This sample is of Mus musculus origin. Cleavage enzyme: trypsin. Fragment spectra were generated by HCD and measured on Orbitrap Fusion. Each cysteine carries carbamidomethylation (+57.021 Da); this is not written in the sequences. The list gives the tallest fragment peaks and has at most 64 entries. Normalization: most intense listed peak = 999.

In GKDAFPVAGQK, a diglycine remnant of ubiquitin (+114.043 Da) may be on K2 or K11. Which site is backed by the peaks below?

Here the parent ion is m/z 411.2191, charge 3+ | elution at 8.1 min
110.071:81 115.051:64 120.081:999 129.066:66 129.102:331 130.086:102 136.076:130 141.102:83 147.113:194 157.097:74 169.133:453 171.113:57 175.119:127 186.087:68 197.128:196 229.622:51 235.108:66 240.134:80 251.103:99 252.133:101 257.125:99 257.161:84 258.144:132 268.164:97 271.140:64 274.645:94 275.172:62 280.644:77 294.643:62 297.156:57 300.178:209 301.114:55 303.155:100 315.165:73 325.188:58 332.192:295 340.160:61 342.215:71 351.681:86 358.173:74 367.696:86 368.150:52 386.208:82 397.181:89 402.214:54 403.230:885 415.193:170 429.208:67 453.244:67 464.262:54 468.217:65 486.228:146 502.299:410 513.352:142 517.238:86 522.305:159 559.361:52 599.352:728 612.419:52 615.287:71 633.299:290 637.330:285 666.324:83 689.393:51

The modified residue is K2: GK[GG]DAFPVAGQK. Take y4 at 403.230, y5 at 502.299 and y6 at 599.352: this evidence fits K2 and not K11.

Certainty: 99%
Peak labels: 147.113 = y1; 275.172 = y2; 332.192 = y3; 403.230 = y4; 502.299 = y5; 599.352 = y6; 300.178 = y6++; 415.193 = b3; 486.228 = b4; 633.299 = b5; 129.102 = y1-H2O; 130.086 = y1-NH3; 257.161 = y2-H2O; 258.144 = y2-NH3; 315.165 = y3-NH3; 397.181 = b3-H2O; 468.217 = b4-H2O; 235.108 = b4-NH3++; 615.287 = b5-H2O; 129.066 = internal-AG; 169.133 = internal-PV-CO; 171.113 = internal-VA; 186.087 = internal-GQ; 197.128 = internal-PV; 257.125 = internal-AGQ; 268.164 = internal-PVA; 325.188 = internal-PVAG; 358.173 = internal-K[GG]D; 429.208 = internal-K[GG]DA; 453.244 = internal-PVAGQ; 120.081 = F immonium